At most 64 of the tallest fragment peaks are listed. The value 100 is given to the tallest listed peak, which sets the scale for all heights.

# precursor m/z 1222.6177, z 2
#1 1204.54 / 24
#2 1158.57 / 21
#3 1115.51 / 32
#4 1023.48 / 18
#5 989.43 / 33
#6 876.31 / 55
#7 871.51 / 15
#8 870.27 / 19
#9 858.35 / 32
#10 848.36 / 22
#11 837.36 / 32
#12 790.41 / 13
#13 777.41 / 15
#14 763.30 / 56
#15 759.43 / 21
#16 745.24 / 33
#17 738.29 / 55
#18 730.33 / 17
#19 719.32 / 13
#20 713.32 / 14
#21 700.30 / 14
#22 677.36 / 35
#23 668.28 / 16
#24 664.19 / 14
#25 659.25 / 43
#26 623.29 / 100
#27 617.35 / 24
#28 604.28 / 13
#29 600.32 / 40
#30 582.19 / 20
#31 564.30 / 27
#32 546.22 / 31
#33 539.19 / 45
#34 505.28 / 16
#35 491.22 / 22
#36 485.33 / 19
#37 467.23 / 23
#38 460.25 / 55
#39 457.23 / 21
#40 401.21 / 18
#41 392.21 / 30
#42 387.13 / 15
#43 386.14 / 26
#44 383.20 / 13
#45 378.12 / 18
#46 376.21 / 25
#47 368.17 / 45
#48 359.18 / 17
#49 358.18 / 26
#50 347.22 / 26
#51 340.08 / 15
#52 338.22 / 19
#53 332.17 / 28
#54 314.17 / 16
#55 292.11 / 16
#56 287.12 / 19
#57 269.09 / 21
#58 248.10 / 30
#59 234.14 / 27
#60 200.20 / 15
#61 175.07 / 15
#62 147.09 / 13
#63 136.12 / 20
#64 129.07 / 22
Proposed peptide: SMIQNEATRPLVFSPAYYQTK 90%
Chemical formula: C110H170N28O33S
Monoisotopic mass: 2443.2206 Da
Precursor error: +0.1 ppm
Intensity explained: 23%
Cleavages seen: 7 of 20
Precursor neutral mass: 2443.221 Da
Residues the ladder does not order: S1-I3, N5-P10, L11-Y17
Matched peaks:
y1: 147.09
y2: 248.10
y3: 376.21
y4: 539.19
y11^2: 659.25
b3: 332.17
b4: 460.25
y1-18: 129.07
y3-18: 358.18
b3-18: 314.17
b8-17: 858.35
a5: 546.22
imm Y: 136.12

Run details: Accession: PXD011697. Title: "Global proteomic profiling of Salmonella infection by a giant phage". The sample material stems from Salmonella phage SPN3US. Peptides were produced with trypsin as the protease. Which instrument? Orbitrap Fusion Lumos. Expect fragment mass errors of up to 0.5 m/z.